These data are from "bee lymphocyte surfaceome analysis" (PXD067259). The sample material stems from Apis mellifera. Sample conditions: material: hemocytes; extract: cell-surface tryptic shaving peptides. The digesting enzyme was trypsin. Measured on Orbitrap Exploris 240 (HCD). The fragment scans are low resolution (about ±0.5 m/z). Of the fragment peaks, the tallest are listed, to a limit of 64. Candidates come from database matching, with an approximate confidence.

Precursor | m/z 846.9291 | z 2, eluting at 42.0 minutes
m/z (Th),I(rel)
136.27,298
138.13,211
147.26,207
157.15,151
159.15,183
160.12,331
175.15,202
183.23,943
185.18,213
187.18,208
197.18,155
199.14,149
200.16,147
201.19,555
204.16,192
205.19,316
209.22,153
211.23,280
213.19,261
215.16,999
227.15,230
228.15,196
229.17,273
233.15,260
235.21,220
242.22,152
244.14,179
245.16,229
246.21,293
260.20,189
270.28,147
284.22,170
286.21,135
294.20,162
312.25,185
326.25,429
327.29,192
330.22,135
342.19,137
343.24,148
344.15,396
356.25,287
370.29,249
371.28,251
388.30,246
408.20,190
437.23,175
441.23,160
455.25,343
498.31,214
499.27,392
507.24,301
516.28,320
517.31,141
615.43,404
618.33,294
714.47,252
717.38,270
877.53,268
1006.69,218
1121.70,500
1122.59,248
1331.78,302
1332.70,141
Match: MTEPIDEYVVQQLK [0.99]
PTMs: none; Formula: C75H121N17O25S; Matched intensity: 38%; Cleavages seen: 11 of 13; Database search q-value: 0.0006; Measured neutral mass: 1691.844 Da; Cleavage: one end was not made by the enzyme; Residues whose order the peaks leave open: M1-T2, P4-I5
Identified fragments:
| m/z | ion |
|---|---|
| 147.26 | y1 +K |
| 260.20 | y2 +L |
| 388.30 | y3 +Q |
| 516.28 | y4 +Q |
| 615.43 | y5 +V |
| 714.47 | y6 +V |
| 877.53 | y7 +Y |
| 1006.69 | y8 +E |
| 1121.70 | y9 +D |
| 1331.78 | y11 +PI |
| 233.15 | b2 +MT |
| 242.22 | y2-H2O |
| 370.29 | y3-H2O |
| 371.28 | y3-NH3 |
| 498.31 | y4-H2O |
| 215.16 | b2-H2O |
| 344.15 | b3-H2O |
| 441.23 | b4-H2O |
| 205.19 | a2 |
| 517.31 | y4 13C |
| 1122.59 | y9 13C |
| 1332.70 | y11 13C |